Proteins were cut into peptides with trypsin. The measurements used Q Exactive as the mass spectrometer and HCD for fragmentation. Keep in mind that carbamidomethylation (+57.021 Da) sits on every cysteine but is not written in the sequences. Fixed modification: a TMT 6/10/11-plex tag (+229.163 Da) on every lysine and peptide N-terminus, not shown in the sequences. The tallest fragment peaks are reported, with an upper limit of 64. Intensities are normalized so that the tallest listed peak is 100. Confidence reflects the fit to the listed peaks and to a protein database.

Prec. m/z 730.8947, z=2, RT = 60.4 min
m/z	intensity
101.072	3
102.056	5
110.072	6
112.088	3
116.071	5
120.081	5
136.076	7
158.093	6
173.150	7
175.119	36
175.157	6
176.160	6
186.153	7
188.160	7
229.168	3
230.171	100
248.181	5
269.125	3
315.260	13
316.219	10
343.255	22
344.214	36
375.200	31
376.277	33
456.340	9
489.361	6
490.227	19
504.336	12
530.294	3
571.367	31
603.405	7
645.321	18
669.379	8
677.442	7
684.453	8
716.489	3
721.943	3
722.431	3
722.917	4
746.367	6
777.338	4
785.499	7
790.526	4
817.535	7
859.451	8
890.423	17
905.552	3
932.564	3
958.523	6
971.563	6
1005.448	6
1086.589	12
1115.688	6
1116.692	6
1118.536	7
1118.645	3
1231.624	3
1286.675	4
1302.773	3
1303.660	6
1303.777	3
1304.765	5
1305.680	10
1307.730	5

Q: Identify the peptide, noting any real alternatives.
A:
1) LLDITADDAER [0.99]

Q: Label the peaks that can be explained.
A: 102.06 E immonium; 112.09 R-NH3 immonium; 158.09 y1-NH3; 175.12 y1; 230.17 cleaved tag; 315.26 a1; 343.26 b1; 375.20 y3; 456.34 b2; 490.23 y4; 571.37 b3; 684.45 b4; 777.34 y7; 785.50 b5; 890.42 y8; 971.56 b7; 1005.45 y9; 1086.59 b8; 1118.54 y10; 1286.68 b10
Probably co-isolated: NWDTLVQK (2+), giving 376.28 y1; 504.34 y2; 530.29 b2; 603.41 y3; 645.32 b3; 716.49 y4; 746.37 b4; 817.54 y5; 859.45 b5; 932.56 y6; 958.52 b6; 1118.65 y7